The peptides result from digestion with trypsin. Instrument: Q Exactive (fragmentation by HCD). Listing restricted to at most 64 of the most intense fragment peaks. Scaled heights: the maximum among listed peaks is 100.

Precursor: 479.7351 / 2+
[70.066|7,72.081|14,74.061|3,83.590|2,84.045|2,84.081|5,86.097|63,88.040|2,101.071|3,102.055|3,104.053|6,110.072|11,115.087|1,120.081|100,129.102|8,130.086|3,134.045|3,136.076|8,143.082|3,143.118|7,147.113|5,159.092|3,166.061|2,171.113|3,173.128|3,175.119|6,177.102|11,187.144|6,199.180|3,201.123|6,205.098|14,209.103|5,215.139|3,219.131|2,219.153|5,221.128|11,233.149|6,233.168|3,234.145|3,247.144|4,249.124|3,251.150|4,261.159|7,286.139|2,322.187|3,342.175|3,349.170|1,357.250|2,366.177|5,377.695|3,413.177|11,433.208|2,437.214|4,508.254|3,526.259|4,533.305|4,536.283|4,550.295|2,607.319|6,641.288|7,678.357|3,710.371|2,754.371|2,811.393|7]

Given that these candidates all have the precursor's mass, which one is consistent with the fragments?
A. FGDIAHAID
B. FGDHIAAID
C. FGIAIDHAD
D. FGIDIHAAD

FGIDIHAAD, option D. Matched b and y ions: 7 for A, 5 for B, 6 for C and 10 for D.

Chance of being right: 0.99
Annotated peaks: 86.097 is imm L/I | 88.040 is imm D | 110.072 is imm H | 115.087 is int AA-CO | 120.081 is imm F | 134.045 is y1 | 143.082 is int AA | 143.118 is int GI-CO | 171.113 is int GI | 177.102 is a2 | 205.098 is b2 | 209.103 is int HA | 251.150 is int IH | 286.139 is int GID | 322.187 is int IHA | 342.175 is b6++ | 366.177 is int DIH | 377.695 is b7++ | 413.177 is y4 | 433.208 is b4 | 437.214 is int DIHA | 508.254 is y5-H2O | 526.259 is y5 | 641.288 is y6 | 754.371 is y7 | 811.393 is y8